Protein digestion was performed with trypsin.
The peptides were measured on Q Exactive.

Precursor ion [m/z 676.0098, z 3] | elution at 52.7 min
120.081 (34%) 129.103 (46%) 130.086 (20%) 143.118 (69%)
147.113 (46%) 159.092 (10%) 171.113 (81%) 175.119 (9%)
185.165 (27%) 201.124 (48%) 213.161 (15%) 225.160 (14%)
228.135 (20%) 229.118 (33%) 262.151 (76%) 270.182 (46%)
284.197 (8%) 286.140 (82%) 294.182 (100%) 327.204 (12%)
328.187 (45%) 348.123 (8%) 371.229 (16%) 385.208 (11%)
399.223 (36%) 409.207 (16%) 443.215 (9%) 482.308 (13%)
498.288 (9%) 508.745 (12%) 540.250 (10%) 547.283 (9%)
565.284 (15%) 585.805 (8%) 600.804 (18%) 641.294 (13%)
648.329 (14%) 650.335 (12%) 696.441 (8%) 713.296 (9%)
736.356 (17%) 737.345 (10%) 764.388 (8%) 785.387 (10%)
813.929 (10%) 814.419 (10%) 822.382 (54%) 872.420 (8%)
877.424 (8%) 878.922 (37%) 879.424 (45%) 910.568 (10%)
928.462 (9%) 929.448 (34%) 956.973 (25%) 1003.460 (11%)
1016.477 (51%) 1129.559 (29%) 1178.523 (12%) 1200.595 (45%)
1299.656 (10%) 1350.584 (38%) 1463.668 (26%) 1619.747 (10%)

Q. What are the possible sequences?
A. LGVLGDWDRPYLTMDFK
Probability: 0.99

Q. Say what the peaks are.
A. y2 (294.182), b2 (171.113), a2 (143.118), y13²⁺ (822.382), y1 (147.113), y1-H2O (129.103), b3 (270.182), y14²⁺ isotope (879.424), y14²⁺ (878.922), imm(F) (120.081), y16²⁺ (956.973), y1-NH3 (130.086), y11²⁺ (736.356), y3 (409.207), y5 (641.294), GVLG internal (327.204), VLGD internal (385.208), imm(W) (159.092), y4 (540.250), y15²⁺ (928.462), TMD internal (348.123), y9²⁺ (585.805)
Probable second peptide in the scan: GLDIVDLVALSGSHTIGDSR [z=3] - y1 (175.119), y2 (262.151), b3 (286.140), b4 (399.223), y5 (547.283), y6 (648.329), y7 (785.387), y8 (872.420), y9 (929.448), y10 (1016.477), y11 (1129.559), y12 (1200.595)